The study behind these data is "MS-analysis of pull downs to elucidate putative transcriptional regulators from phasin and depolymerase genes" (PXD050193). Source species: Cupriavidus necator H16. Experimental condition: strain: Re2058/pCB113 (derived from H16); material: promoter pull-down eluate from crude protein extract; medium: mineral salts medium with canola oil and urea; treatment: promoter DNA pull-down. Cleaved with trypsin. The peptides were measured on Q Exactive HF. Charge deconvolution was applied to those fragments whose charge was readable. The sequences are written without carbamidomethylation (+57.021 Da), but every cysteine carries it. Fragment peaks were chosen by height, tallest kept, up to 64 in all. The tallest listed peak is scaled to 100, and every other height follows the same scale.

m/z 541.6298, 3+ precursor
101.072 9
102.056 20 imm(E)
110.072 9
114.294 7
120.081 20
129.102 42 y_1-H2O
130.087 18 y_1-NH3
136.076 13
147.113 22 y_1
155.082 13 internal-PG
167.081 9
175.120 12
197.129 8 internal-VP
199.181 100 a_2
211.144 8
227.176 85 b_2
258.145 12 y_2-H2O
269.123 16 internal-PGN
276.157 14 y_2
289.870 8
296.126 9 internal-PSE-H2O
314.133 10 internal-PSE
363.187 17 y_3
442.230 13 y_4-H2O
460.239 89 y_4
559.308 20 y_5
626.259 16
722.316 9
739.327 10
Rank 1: IIVPGNENNLVPSEK (0.90)
Mass error: +0.0 ppm
Share of listed intensity explained: 79%
Bonds covered: 6 of 14
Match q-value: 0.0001
Observed mass: 1621.868 Da